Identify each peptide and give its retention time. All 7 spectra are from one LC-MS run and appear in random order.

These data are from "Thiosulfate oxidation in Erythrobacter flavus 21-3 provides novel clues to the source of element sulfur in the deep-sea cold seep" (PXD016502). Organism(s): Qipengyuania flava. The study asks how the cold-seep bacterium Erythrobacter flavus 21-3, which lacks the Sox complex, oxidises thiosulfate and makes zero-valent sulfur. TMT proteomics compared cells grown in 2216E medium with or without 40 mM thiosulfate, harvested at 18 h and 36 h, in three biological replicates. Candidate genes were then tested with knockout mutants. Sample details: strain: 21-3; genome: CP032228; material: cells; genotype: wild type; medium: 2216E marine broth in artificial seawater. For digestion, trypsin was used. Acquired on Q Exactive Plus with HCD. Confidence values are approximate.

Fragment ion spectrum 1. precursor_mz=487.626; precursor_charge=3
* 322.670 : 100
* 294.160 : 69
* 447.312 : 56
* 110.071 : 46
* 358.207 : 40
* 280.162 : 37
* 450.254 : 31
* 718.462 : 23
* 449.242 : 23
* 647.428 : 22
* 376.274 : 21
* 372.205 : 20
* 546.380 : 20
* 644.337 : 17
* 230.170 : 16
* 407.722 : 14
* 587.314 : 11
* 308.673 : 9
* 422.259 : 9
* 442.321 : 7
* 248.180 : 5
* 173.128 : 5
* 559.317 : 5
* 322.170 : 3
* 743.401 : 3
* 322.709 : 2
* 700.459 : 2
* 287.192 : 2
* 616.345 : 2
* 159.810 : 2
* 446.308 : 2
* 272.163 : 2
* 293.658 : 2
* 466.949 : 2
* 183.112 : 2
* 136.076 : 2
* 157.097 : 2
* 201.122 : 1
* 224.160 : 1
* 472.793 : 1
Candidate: (+229.16)-GYHGVATVAK(+229.16) - secure
Annotated peaks:
322.67  b4^2
294.16  b3^2
447.31  y2
110.07  immonium H
450.25  b2
718.46  y5
449.24  b7-H2O^2
647.43  y4
376.27  y1
372.21  b5^2
546.38  y3
644.34  b4
230.17  cleaved tag
407.72  b6^2
587.31  b3
422.26  a2
173.13  internal TV-CO
559.32  a3
743.40  b5
700.46  y5-H2O
287.19  b1
183.11  internal TV-H2O
136.08  immonium Y
157.10  internal GV
201.12  internal TV
224.16  y2^2
Retention time: 12.2 min

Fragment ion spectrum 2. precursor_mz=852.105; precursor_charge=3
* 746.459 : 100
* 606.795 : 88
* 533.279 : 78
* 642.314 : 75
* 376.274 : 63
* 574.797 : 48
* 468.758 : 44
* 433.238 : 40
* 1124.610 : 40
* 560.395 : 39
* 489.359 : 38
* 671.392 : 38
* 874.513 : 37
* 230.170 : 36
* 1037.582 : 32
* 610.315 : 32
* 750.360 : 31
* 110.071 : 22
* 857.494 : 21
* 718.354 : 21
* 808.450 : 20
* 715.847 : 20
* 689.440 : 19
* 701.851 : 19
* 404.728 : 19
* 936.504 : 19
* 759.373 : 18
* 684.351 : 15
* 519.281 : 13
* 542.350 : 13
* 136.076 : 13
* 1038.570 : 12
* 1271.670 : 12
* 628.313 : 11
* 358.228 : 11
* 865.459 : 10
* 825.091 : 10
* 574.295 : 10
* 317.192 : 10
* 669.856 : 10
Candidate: (+229.16)-QLAEHGAEM(+15.99)AFSYQGEALK(+229.16) - secure
Annotated peaks:
746.46  y5
606.80  b9^2
533.28  b8^2
642.31  b10^2
376.27  y1
468.76  b7^2
433.24  b6^2
1124.61  y8
560.40  y3
489.36  y2
671.39  b4
874.51  y6
230.17  cleaved tag
1037.58  y7
750.36  b12-H2O^2
110.07  immonium H
857.49  y6-NH3
808.45  b5
715.85  b11^2
689.44  y4
404.73  b5^2
936.50  b7
542.35  b3
136.08  immonium Y
1271.67  y9
358.23  b1
Retention time: 20.3 min

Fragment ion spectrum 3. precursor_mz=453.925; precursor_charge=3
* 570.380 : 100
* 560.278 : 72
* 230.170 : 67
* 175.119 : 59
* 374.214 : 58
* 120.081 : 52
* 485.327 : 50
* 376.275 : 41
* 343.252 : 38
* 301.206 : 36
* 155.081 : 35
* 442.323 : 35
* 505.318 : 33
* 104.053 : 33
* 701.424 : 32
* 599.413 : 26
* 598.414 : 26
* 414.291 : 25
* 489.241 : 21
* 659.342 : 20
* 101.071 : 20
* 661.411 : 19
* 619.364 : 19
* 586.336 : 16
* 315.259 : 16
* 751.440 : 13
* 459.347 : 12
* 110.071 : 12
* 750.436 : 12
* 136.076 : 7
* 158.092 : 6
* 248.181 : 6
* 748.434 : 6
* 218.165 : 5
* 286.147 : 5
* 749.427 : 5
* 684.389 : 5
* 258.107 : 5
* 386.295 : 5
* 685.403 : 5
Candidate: (+229.16)-IVQMVADAQR - secure
Annotated peaks:
570.38  b3
560.28  y5
230.17  cleaved tag
175.12  y1
374.21  y3
343.25  b1
442.32  b2
104.05  immonium M
701.42  b4
489.24  y4
659.34  y6
101.07  immonium Q
315.26  a1
158.09  y1-NH3
286.15  y2-NH3
684.39  b4-NH3
258.11  internal ADA
Retention time: 22.3 min

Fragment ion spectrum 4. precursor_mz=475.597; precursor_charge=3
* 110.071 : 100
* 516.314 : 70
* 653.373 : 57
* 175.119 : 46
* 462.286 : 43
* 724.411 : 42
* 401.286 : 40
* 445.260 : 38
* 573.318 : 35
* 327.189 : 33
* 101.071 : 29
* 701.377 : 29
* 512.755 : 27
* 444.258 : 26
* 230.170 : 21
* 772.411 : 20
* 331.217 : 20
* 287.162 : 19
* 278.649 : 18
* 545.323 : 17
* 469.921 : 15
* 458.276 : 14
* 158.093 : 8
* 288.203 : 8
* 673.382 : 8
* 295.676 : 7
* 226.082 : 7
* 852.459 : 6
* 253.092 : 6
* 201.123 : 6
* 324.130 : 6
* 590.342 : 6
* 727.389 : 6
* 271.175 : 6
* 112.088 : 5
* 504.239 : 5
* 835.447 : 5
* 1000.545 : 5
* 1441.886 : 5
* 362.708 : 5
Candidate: (+229.16)-TNQQAHDIIR - secure
Annotated peaks:
110.07  immonium H
516.31  y4
653.37  y5
175.12  y1
724.41  y6
401.29  y3
445.26  b2
573.32  b3
327.19  y5^2
101.07  immonium Q
701.38  b4
512.76  b7^2
230.17  cleaved tag
772.41  b5
331.22  b1
545.32  a3
469.92  precursor-NH3^3
158.09  y1-NH3
288.20  y2
673.38  a4
852.46  y7
253.09  internal HD
324.13  internal AHD
271.18  y2-NH3
112.09  immonium R-NH3
504.24  b7-NH3^2
835.45  y7-NH3
362.71  y6^2
Retention time: 8.7 min

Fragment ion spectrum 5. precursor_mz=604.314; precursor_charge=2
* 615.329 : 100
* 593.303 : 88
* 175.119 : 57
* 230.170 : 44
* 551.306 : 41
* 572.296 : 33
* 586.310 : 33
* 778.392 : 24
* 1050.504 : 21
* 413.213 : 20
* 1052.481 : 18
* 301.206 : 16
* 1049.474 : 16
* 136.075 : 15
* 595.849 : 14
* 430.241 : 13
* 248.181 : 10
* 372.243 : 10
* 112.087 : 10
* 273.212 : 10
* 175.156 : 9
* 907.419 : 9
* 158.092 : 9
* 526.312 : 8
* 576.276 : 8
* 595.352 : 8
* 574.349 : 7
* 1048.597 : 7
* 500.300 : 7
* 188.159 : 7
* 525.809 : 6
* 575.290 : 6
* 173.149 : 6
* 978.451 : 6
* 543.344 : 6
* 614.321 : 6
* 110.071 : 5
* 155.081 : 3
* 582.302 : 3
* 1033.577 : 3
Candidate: (+229.16)-AAQDYPGTR - secure
Annotated peaks:
615.33  b4
593.30  y5
175.12  y1
230.17  cleaved tag
778.39  b5
413.21  y4-NH3
301.21  b1
136.08  immonium Y
430.24  y4
372.24  b2
112.09  immonium R-NH3
273.21  a1
907.42  y8
158.09  y1-NH3
576.28  y5-NH3
500.30  b3
575.29  y5-H2O
155.08  internal PG
Retention time: 8.4 min

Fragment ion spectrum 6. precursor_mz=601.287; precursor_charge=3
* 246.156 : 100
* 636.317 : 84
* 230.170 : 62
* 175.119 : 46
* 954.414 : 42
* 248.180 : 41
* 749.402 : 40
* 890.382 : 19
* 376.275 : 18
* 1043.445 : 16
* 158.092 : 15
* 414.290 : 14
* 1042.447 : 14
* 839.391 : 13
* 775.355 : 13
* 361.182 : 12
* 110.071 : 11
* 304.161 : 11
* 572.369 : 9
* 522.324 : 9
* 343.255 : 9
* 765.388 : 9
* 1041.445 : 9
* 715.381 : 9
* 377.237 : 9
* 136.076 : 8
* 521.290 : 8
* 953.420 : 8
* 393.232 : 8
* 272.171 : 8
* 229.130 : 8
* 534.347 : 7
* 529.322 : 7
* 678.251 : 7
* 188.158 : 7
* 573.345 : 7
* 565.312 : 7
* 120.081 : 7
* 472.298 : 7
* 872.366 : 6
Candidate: (+229.16)-YQDLVDGTTM(+15.99)EER - secure
Annotated peaks:
636.32  b3
230.17  cleaved tag
175.12  y1
749.40  b4
890.38  y8-CH4SO
158.09  y1-NH3
775.36  y7-CH4SO
304.16  y2
136.08  immonium Y
521.29  b2
393.23  b1
Retention time: 18.0 min

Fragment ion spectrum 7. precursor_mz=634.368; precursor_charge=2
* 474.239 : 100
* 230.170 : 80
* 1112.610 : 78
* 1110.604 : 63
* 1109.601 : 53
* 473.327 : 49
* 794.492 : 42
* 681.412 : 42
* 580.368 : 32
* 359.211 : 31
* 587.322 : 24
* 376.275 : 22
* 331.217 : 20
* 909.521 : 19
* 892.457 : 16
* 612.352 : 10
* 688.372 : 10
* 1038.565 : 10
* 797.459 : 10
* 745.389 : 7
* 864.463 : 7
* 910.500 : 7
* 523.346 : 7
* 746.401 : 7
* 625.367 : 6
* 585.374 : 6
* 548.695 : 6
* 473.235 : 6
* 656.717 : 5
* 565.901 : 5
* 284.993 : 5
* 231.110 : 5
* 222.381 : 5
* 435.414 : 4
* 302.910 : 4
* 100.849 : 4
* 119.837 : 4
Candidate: (+229.16)-EDITGFK(+229.16) - secure
Annotated peaks:
474.24  b2
230.17  cleaved tag
794.49  y5
681.41  y4
580.37  y3
359.21  b1
587.32  b3
376.28  y1
331.22  a1
909.52  y6
892.46  b6
688.37  b4
745.39  b5
864.46  a6
523.35  y2
625.37  precursor-H2O^2
Retention time: 19.0 min